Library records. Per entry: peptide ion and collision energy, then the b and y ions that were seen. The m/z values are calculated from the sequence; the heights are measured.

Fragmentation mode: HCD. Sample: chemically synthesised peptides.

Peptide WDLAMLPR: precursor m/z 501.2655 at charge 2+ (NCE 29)
272.172 / 19.58% y2; 302.114 / 59.28% b2
350.712 / 0.76% y6^2; 385.256 / 21.61% y3
415.198 / 12.73% b3; 486.235 / 2.19% b4
516.296 / 55.52% y4; 587.333 / 84.81% y5
700.417 / 100.00% y6; 815.444 / 67.04% y7

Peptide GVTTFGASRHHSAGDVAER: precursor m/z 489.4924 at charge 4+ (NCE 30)
157.097 / 28.86% b2; 175.119 / 4.96% y1
258.145 / 5.64% b3; 375.199 / 3.70% y3
471.225 / 10.41% y9^2; 483.903 / 31.27% y14^3
506.261 / 6.51% b5; 532.926 / 26.64% y15^3
563.282 / 12.78% b6; 566.608 / 27.91% y16^3
576.289 / 5.60% b11^2; 594.284 / 20.74% b18^3
600.291 / 100.00% y17^3; 617.805 / 6.68% y11^2
634.320 / 5.12% b7; 646.315 / 12.40% y6
661.321 / 6.79% y12^2; 717.353 / 5.93% y7
725.351 / 15.05% y14^2; 798.885 / 21.35% y15^2
804.385 / 8.12% y8

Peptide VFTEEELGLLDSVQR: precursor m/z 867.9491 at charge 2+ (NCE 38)
175.119 / 60.11% y1; 247.144 / 32.35% b2
303.178 / 14.66% y2; 489.278 / 84.03% y4
604.305 / 29.49% y5; 717.389 / 36.16% y6
830.473 / 20.24% y7; 887.495 / 100.00% y8
1000.579 / 36.87% y9; 1129.621 / 37.23% y10
1258.664 / 22.22% y11

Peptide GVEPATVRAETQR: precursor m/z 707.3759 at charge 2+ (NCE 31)
157.097 / 6.95% b2; 175.119 / 18.71% y1
404.225 / 17.19% y3; 556.291 / 29.35% b11^2
564.810 / 100.00% y10^2; 604.305 / 4.54% y5
629.331 / 5.07% y11^2; 1010.527 / 10.22% b10
1111.574 / 16.13% b11; 1239.633 / 9.11% b12

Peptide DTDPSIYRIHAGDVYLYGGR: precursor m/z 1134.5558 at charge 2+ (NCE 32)
175.119 / 2.48% y1; 289.162 / 1.28% y3
452.225 / 1.16% y4; 721.339 / 1.61% b13^2
728.373 / 1.01% y6; 770.873 / 1.00% b14^2
820.421 / 0.96% y14^2; 827.441 / 12.49% y7
852.405 / 2.28% b15^2; 969.005 / 100.00% y17^2
999.489 / 1.36% y9; 1070.526 / 4.16% y10
1077.042 / 5.80% y19^2; 1207.585 / 4.81% y11
1320.670 / 3.23% y12; 1441.671 / 3.75% b13

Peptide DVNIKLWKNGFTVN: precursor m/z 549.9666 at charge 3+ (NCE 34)
133.061 / 100.00% y1; 215.103 / 58.30% b2
232.129 / 5.22% y2; 329.146 / 56.15% b3
333.177 / 0.83% y3; 435.248 / 0.74% b7^2
442.230 / 15.12% b4; 556.317 / 1.77% b9^2
570.325 / 3.87% b5; 584.827 / 3.63% b10^2
603.835 / 3.41% y10^2; 658.362 / 1.72% b11^2
683.409 / 11.98% b6; 708.885 / 18.95% b12^2
717.399 / 5.25% y12^2; 758.420 / 2.35% b13^2
779.405 / 1.90% y7; 869.488 / 6.95% b7
965.484 / 1.63% y8; 997.583 / 1.69% b8
1078.568 / 1.50% y9; 1111.626 / 1.04% b9
1168.647 / 0.74% b10; 1206.663 / 0.89% y10

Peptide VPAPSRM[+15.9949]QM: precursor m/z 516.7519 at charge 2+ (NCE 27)
150.058 / 1.05% y1; 197.128 / 16.81% b2
268.166 / 13.98% b3; 278.117 / 0.36% y2
365.218 / 0.50% b4; 378.197 / 0.29% b7^2
383.173 / 33.28% y6^2; 418.691 / 9.09% y7^2
425.152 / 0.32% y3; 442.226 / 3.91% b8^2
452.250 / 0.17% b5; 467.218 / 100.00% y8^2
581.253 / 0.73% y4; 608.352 / 0.51% b6
668.285 / 2.75% y5; 755.387 / 0.56% b7
765.338 / 47.56% y6; 836.375 / 24.83% y7
883.445 / 0.56% b8; 933.428 / 8.54% y8

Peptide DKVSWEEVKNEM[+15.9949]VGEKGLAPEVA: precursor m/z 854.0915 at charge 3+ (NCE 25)
189.123 / 55.40% y2; 244.129 / 34.08% b2
343.198 / 34.53% b3; 415.219 / 82.10% y4
486.256 / 18.14% y5; 746.343 / 37.60% b12^2
973.463 / 22.27% b8; 1038.009 / 23.05% b18^2
1066.022 / 24.31% y19^2; 1073.528 / 100.00% b19^2
1109.538 / 37.50% y20^2; 1159.073 / 22.57% y21^2
1186.576 / 82.35% b21^2